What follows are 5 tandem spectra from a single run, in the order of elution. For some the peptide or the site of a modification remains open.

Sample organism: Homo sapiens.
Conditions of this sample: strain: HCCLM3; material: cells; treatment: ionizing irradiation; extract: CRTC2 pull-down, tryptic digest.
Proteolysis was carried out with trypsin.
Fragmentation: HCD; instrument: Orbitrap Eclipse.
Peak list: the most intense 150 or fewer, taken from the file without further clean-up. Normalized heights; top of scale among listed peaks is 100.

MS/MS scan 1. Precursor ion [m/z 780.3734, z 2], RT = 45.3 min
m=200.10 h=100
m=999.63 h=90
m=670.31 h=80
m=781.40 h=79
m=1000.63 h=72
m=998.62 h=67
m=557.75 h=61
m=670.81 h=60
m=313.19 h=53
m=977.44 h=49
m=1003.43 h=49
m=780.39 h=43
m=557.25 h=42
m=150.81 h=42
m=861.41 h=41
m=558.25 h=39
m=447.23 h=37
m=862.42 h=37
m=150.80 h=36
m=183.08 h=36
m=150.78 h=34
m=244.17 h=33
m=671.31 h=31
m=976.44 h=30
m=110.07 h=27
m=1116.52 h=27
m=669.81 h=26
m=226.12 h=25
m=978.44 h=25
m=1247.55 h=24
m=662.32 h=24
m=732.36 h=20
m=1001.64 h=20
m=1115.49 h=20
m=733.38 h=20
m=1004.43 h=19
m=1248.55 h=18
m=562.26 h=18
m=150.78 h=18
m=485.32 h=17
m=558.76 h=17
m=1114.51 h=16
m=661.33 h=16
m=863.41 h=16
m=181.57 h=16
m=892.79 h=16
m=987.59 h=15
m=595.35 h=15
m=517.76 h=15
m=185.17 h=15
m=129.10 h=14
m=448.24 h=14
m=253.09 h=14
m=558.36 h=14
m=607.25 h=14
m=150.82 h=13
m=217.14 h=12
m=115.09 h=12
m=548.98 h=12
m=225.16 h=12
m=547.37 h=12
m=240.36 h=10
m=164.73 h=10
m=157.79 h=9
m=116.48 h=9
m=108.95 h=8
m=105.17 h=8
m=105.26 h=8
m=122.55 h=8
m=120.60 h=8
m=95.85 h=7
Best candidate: AQIMLC[+119.0041]GEITHPK, probability 85%; another sequence or form, probability 15%
Modified residues: cysteinylation on C6 | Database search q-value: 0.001
Matched peaks: 200.10 is b2, 313.19 is b3, 1003.43 is y8, 183.08 is b2-NH3, 244.17 is y2, 110.07 is imm(H), 1116.52 is y9, 1247.55 is y10, 1004.43 is y8 isotope, 1248.55 is y10 isotope, 558.76 is y9 2+, 595.35 is y5, 129.10 is y1-H2O

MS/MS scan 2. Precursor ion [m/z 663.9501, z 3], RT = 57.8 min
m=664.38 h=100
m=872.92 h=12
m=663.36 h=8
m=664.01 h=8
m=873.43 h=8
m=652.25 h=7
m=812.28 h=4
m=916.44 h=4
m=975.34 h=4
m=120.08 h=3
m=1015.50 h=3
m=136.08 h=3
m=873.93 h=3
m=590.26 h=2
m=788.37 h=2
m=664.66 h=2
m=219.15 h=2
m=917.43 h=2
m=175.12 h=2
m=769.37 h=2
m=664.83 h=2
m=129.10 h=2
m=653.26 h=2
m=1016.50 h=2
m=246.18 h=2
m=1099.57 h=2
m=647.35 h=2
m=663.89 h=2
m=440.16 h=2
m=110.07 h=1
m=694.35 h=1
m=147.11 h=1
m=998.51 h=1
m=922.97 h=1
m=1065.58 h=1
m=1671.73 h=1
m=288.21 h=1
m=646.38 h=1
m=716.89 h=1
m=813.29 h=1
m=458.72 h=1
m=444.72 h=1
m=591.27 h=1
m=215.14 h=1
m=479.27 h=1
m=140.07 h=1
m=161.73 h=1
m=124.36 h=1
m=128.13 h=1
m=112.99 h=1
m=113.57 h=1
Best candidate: FVFHQEQVYC[+57.0215]PDC[+119.0041]AK, probability 90%
Modified residues: carbamidomethylation on C10 and cysteinylation on C13 | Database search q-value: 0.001
Matched peaks: 652.25 is y5, 812.28 is y6, 916.44 is b7, 975.34 is y7, 120.08 is imm(F), 1015.50 is b8, 136.08 is imm(Y), 788.37 is b6, 219.15 is a2, 917.43 is b7 isotope, 129.10 is y1-H2O, 653.26 is y5 isotope, 1016.50 is b8 isotope, 440.16 is y3, 110.07 is imm(H), 147.11 is y1, 813.29 is y6 isotope, 458.72 is b7 2+

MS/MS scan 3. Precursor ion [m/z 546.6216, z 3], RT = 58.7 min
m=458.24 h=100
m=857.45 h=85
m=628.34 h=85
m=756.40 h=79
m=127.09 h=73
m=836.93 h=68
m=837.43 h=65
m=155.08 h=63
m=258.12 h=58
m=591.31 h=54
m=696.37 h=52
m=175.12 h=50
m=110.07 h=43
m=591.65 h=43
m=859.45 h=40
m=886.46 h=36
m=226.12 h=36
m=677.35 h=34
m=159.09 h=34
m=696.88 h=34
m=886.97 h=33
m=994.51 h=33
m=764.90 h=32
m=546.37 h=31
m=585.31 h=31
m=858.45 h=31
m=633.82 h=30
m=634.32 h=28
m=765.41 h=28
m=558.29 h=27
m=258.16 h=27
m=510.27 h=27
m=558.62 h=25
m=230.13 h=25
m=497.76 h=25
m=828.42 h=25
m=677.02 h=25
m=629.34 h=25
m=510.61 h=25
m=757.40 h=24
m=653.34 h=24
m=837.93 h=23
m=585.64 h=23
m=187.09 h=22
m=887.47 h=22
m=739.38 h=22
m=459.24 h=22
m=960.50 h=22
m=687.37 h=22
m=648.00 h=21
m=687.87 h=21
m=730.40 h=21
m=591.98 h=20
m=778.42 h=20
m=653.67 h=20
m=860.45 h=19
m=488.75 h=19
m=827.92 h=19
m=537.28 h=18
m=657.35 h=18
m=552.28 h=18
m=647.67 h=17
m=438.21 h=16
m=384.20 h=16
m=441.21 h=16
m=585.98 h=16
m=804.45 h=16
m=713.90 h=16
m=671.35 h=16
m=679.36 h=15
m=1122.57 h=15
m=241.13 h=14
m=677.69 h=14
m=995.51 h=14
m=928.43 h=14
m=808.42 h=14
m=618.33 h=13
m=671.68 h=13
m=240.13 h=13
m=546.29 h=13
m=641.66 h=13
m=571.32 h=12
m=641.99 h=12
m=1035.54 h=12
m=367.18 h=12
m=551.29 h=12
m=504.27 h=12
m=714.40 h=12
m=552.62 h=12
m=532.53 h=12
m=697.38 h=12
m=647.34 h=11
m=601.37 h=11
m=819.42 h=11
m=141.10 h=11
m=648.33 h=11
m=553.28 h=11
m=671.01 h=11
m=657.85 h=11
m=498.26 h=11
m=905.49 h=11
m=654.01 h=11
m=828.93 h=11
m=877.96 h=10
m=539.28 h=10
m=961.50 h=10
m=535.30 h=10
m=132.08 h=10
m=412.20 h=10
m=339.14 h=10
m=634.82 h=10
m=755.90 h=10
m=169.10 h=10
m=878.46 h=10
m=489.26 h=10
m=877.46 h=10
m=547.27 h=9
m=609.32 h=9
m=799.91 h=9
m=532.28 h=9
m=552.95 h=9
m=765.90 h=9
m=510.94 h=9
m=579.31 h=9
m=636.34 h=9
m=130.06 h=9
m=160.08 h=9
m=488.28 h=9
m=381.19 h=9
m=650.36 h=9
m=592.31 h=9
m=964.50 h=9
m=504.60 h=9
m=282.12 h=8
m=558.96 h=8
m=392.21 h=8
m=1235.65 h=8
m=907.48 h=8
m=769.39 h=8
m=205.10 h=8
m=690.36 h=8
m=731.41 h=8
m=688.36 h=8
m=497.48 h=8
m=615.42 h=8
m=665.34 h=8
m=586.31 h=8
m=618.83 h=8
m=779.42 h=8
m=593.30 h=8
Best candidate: no peptide assigned

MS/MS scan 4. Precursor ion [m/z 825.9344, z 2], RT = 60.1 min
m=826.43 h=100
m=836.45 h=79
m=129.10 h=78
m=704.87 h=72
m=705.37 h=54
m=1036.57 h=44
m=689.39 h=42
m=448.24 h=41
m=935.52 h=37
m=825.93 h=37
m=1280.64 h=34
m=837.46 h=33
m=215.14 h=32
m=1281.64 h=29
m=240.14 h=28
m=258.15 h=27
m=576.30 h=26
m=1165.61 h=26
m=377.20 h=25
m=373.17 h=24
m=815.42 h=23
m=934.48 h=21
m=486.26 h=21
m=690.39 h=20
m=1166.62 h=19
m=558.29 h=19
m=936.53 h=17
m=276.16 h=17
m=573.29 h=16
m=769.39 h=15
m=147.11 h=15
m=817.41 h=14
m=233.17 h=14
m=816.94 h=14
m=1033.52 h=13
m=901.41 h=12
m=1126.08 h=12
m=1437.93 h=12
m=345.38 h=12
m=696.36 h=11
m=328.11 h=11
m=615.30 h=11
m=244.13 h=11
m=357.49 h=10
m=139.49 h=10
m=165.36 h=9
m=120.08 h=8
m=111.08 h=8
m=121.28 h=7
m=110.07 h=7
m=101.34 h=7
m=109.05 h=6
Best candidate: KEDLETGVHLDPAVK, probability 60%; KEDLETVGHLDPAVK, probability 5%; another sequence or form, probability 35%
These differ by one swap of neighbours.
Matched peaks (best match): 129.10 is y1-H2O, 1036.57 is y10, 935.52 is y9, 240.14 is b2-H2O, 258.15 is b2, 1165.61 is y11, 373.17 is b3, 486.26 is b4, 1166.62 is y11 isotope, 936.53 is y9 isotope, 147.11 is y1, 817.41 is precursor-NH3 2+, 816.94 is precursor-H2O 2+, 615.30 is b5, 110.07 is imm(H)

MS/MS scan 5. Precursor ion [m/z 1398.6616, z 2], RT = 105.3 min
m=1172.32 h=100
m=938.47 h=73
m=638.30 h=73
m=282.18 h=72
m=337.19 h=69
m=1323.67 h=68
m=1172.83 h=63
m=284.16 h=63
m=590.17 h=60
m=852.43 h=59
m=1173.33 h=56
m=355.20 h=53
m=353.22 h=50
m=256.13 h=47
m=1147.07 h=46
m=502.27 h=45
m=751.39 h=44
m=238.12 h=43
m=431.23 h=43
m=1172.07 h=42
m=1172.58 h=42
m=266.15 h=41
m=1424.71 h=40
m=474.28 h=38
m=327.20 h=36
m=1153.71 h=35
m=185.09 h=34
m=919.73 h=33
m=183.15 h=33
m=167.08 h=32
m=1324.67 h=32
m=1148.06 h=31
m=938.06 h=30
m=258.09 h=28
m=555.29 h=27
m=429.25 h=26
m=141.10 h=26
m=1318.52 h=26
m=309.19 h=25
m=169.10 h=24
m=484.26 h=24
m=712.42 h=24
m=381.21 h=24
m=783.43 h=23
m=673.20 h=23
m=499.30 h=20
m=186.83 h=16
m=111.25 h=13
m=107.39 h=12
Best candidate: APSVFPLAPC[+57.0215]C[+57.0215]GDTPSSTVTLGC[+119.0041]LVK, probability 35%; another sequence or form, probability 65%
Matched peaks: 638.30 is y5, 282.18 is int. PLA, 337.19 is b4-H2O, 1323.67 is y12, 284.16 is int. PSV, 590.17 is int. PC[+57.0215]C[+57.0215]GD, 852.43 is y7, 355.20 is b4, 256.13 is b3, 502.27 is b5, 751.39 is y6, 238.12 is b3-H2O, 431.23 is int. PSVF, 266.15 is int. PSV-H2O, 1424.71 is y13, 327.20 is a4, 1324.67 is y12 isotope, 429.25 is int. FPLA, 141.10 is a2, 169.10 is b2, 484.26 is b5-H2O, 783.43 is b8